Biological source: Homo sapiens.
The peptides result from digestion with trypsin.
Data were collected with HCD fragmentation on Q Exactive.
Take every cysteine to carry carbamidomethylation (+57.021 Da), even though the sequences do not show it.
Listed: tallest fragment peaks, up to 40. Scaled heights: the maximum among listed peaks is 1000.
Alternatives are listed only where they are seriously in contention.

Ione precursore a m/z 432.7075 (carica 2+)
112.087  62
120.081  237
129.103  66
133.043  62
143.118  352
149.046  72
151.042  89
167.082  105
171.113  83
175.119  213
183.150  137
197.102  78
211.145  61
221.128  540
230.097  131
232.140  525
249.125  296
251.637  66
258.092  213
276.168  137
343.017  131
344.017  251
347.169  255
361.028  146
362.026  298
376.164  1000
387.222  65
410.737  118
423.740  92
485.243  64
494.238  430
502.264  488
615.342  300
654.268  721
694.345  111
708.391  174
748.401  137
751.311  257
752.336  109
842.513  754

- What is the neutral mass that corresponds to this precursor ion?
  First m/z − 1.00728, then × 2: 863.400 Da.

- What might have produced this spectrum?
  LPCFN(deam)GR, probability 99%

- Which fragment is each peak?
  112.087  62 immonium R-NH3
120.081  237 immonium F
129.103  66 none
133.043  62 immonium C(cam)
143.118  352 none
149.046  72 none
151.042  89 none
167.082  105 none
171.113  83 none
175.119  213 y(1)
183.150  137 a(2)
197.102  78 none
211.145  61 b(2)
221.128  540 none
230.097  131 int PC-CO
232.140  525 y(2)
249.125  296 none
251.637  66 none
258.092  213 int PC
276.168  137 none
343.017  131 none
344.017  251 none
347.169  255 y(3)
361.028  146 none
362.026  298 none
376.164  1000 y(6)++
387.222  65 none
410.737  118 none
423.740  92 none
485.243  64 none
494.238  430 y(4)
502.264  488 none
615.342  300 none
654.268  721 y(5)
694.345  111 none
708.391  174 none
748.401  137 none
751.311  257 none
752.336  109 none
842.513  754 none

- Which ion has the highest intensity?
  The ion at m/z 376.164 is y(6)++, corresponding to the last 6 residues (PCFNGR), charge 2+.

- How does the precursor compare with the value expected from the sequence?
  The expected m/z is 432.7053, making the error +5.2 ppm.